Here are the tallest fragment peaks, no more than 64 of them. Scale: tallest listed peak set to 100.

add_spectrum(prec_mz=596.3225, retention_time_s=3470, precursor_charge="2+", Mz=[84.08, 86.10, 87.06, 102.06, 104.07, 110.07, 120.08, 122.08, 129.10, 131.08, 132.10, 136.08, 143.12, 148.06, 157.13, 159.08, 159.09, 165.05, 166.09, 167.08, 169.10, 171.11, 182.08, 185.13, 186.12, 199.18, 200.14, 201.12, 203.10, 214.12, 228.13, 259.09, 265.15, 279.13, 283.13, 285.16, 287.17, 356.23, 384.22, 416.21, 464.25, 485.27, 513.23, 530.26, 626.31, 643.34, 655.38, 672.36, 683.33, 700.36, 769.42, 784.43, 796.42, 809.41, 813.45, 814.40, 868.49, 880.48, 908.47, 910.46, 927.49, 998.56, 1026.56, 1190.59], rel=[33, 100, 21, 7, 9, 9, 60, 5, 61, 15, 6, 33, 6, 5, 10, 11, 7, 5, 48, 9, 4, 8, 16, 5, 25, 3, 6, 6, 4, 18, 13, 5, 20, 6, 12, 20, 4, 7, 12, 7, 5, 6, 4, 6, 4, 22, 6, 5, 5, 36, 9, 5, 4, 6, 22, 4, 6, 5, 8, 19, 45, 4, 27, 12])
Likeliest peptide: SAKENIGLNVF
Reliability: 99%
Chemical formula: C53H86N14O17
Calculated monoisotopic mass: 1190.6295 Da
Precursor mass error: +0.8 ppm
Intensity explained: 69%
Bond coverage: 9 of 10
Observed mass: 1190.630 Da
Matched peaks: 166.09 y1, 265.15 y2, 159.08 b2, 287.17 b3, 416.21 b4, 530.26 b5, 643.34 b6, 700.36 b7, 813.45 b8, 927.49 b9, 464.25 b9++, 1026.56 b10, 513.23 b5-NH3, 626.31 b6-NH3, 683.33 b7-NH3, 796.42 b8-NH3, 910.46 b9-NH3, 131.08 a2, 672.36 a7, 998.56 a10, 143.12 internal-IG-CO, 171.11 internal-IG, 186.12 internal-NV-CO, 200.14 internal-AK, 214.12 internal-NV, 228.13 internal-NI, 285.16 internal-NIG, 384.22 internal-GLNV, 485.27 internal-KENI, 84.08 immonium K-NH3, 86.10 immonium L/I, 87.06 immonium N, 102.06 immonium E, 120.08 immonium F

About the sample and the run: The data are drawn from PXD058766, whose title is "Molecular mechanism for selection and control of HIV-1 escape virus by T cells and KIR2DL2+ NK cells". The study covers Homo sapiens and Human immunodeficiency virus 1. Sample conditions: strain: CD4.221-C*12:02; material: B lymphoblastoid cells; treatment: HIV-1 NL4-3 PolV472A infection; genotype: virus Pol V472A mutant; time: 3 days post infection; extract: HLA class I peptides (W6/32 immunoprecipitation); fraction: odd fraction pool. Peptides analyzed as is, no protease digest. The mass spectrometer was Q Exactive HF.